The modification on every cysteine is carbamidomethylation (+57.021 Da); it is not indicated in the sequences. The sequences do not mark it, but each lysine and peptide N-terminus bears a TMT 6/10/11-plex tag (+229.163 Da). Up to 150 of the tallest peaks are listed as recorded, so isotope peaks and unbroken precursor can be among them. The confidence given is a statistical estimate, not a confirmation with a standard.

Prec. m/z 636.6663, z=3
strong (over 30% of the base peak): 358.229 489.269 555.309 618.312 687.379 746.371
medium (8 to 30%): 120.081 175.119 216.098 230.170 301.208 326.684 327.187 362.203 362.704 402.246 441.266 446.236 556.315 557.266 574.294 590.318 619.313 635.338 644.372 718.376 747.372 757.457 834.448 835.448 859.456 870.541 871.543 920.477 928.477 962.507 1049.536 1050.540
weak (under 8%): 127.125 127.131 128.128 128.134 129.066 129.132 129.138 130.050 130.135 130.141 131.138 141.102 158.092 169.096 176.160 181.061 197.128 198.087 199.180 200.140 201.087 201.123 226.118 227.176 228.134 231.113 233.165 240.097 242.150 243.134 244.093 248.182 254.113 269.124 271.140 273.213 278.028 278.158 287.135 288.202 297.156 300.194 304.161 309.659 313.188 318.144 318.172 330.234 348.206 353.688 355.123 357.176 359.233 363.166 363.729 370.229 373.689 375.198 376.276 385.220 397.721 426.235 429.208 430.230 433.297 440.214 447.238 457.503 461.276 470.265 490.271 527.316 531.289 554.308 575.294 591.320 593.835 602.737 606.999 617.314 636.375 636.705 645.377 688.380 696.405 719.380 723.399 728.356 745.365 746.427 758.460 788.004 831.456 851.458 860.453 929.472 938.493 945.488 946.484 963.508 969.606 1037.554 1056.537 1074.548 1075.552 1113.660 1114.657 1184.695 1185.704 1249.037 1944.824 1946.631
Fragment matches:
imm. F 120.081
tag reporter 127.125
tag reporter 127.131
tag reporter 128.128
tag reporter 128.134
tag reporter 129.132
tag reporter 129.138
tag reporter 130.135
tag reporter 130.141
tag reporter 131.138
y1-NH3 158.092
y1 175.119
int SQ-H2O 198.087
int AE 201.087
int IS 201.123
int SQ 216.098
cleaved tag 230.170
int QI 242.150
int QAA 271.140
y2-NH3 287.135
y2 304.161
int LQA 313.188
a1 330.234
b1 358.229
b1 M+1 359.233
int SQF 363.166
y3 375.198
y4-NH3 429.208
y4 446.236
y4 M+1 447.238
a2 461.276
b2 489.269
b2 M+1 490.271
y5-NH3 557.266
y5 574.294
y5 M+1 575.294
a3 590.318
a3 M+1 591.320
b3 618.312
b3 M+1 619.313
y6 687.379
y6 M+1 688.380
a4 718.376
a4 M+1 719.380
b4-H2O 728.356
b4 746.371
b4 M+1 747.372
a5 831.456
y7 834.448
y7 M+1 835.448
b5 859.456
b5 M+1 860.453
b6-H2O 928.477
b6 946.484
y8 962.507
y8 M+1 963.508
y9 1049.536
y9 M+1 1050.540
b7-H2O 1056.537
b7 1074.548
b7 M+1 1075.552
Match: QMEQISQFLQAAER (prob. 0.99)
Modifications: only the fixed ones; Molecular formula: C79[13C]4H135N22[15N]O26S; Calculated monoisotopic mass: 1906.9774 Da; Precursor mass error: -0.2 ppm; Intensity explained: 57%; Protein match: Transgelin-2 (TAGLN2, P37802); Protein positions: 89-102; Protein's organism: Homo sapiens; Stretches of unproven order: none

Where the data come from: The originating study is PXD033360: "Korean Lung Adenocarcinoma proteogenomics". Sample organism: Homo sapiens. Experimental condition: material: lung tissue; clinical group: never-smoker lung adenocarcinoma without EGFR or ALK alteration; extract: tryptic peptides, high-pH reversed-phase fraction, global proteome; fraction: 5. Protease used: trypsin. Data were collected with HCD fragmentation on Q Exactive.